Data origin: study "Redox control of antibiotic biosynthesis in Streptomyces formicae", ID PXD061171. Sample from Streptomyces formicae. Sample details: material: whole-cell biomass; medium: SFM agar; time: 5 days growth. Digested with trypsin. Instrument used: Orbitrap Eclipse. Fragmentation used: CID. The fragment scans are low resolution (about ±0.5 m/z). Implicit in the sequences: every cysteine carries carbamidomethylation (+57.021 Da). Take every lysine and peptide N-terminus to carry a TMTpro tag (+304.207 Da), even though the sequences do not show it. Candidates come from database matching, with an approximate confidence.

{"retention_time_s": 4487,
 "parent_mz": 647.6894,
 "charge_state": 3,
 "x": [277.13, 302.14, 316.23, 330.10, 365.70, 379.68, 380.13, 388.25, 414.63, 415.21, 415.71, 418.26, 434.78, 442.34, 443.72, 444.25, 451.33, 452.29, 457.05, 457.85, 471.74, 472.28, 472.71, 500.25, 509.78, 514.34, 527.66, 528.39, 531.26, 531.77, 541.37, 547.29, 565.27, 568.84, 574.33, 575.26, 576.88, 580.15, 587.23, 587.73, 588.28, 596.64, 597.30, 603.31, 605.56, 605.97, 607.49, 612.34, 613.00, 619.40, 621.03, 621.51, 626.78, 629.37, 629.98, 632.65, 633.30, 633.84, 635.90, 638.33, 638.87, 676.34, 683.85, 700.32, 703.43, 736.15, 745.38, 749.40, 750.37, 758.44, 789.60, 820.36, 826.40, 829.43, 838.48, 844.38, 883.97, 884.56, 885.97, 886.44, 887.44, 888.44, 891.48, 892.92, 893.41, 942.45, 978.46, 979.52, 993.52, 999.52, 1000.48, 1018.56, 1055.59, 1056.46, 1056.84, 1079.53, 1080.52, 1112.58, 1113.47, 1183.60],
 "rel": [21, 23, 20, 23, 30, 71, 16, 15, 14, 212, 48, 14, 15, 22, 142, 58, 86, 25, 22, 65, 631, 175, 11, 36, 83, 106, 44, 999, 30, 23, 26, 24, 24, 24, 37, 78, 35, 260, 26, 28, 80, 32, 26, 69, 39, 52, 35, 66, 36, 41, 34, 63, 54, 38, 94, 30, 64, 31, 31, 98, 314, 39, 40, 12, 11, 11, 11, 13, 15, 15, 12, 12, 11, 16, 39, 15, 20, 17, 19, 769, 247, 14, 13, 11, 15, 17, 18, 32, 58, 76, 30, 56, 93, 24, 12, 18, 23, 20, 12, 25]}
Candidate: HCGVALLPLTGEVDR
Match confidence: very strong, 99%
Other candidates: none close
Mods: only the fixed ones
Molecular formula: C78[13C]7H142N22[15N]2O25S
Matched intensity: 52%
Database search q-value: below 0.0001
Protein's organism: Streptomyces formicae
Residues the ladder does not order: C2-V4, G11-D14
Peaks accounted for: 575.26 is y5 | 676.34 is y6 +T | 886.44 is y8 +PL | 443.72 is y8^2+ | 999.52 is y9 +L | 1112.58 is y10 +L | 1183.60 is y11 +A | 442.34 is b1 +H | 415.21 is b5^2+ | 471.74 is b6^2+ +L | 1055.59 is b7 +L | 528.39 is b7^2+ | 576.88 is b8^2+ +P | 683.85 is b10^2+ +LT | 883.97 is b14^2+ | 574.33 is a2 | 887.44 is y8 13C | 1000.48 is y9 13C | 1056.46 is b7 13C | 1113.47 is y10 13C